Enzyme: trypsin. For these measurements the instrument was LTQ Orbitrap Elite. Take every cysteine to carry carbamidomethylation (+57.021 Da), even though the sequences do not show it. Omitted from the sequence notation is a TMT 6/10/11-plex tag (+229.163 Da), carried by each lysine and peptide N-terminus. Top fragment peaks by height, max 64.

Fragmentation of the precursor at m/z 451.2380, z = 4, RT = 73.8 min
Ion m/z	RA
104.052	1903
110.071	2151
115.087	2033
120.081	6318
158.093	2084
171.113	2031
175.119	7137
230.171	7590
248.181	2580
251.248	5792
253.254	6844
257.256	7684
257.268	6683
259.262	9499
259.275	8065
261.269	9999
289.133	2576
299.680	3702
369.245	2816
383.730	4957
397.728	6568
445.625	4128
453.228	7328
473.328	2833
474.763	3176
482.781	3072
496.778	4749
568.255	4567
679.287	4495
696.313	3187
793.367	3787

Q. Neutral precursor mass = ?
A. Neutral mass: 1800.923 Da; formula: (m/z − 1.00728) × 4.

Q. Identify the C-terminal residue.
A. Arginine, R.

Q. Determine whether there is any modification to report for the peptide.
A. None.

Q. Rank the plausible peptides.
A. RPDGRPTPQDFMR
How sure: 99%
Other possibilities: none

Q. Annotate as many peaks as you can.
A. 104.052 -> imm(M), 120.081 -> imm(F), 158.093 -> y1-NH3, 175.119 -> y1, 230.171 -> cleaved tag, 289.133 -> y2-NH3, 299.680 -> b3^2, 397.728 -> b5-NH3^2, 453.228 -> y3, 496.778 -> b7-NH3^2, 568.255 -> y4, 679.287 -> y5-NH3, 696.313 -> y5, 793.367 -> y6

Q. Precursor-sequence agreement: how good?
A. Error -1.5 ppm vs. calculated m/z 451.2387.

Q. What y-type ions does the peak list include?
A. y1, y3, y4, y5 and y6.

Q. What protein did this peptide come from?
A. Niemann-Pick C1 protein (MGAL_10B056956, A0A8B6FCZ5), residues 1017 to 1029.